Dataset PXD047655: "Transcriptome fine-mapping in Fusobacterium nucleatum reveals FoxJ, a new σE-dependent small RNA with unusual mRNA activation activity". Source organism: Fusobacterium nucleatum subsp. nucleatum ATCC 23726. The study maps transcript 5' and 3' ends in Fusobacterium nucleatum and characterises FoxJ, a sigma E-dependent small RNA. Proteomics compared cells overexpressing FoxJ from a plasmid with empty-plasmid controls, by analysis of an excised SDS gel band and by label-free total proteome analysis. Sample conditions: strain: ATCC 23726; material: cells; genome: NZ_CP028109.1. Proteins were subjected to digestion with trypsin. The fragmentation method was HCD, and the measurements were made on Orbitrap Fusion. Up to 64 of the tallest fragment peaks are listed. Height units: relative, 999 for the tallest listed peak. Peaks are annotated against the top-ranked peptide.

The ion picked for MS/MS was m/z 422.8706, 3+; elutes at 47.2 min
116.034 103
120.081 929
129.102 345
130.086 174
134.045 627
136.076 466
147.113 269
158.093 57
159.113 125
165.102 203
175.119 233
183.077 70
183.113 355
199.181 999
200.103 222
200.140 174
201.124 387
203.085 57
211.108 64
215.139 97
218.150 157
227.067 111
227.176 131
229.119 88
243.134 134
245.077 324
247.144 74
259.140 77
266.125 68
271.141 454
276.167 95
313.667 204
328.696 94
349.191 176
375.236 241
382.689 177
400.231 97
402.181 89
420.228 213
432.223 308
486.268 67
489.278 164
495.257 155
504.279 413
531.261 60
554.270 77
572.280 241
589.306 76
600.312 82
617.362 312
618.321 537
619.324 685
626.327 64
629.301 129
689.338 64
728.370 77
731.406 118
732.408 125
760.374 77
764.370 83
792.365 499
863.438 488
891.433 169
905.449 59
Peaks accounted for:
134.045 y1 +D
400.231 b3 +RKD
572.280 b5 +GD
792.365 b7 +YG
891.433 b8 +V
116.034 y1-H2O
245.077 y2-H2O
554.270 b5-H2O
764.370 a7
863.438 a8
136.076 Imm-Y
Assignment: RKDGDYGVIED (0.98)
Modified residues: none; Theoretical neutral mass: 1265.5888 Da; Mass error: +0.9 ppm; Cleavages seen: 5 of 10; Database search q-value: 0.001; Source protein: Ribosome hibernation promoting factor (raiA, D5RD85); Position in protein: 171-181; Taxon: Fusobacterium nucleatum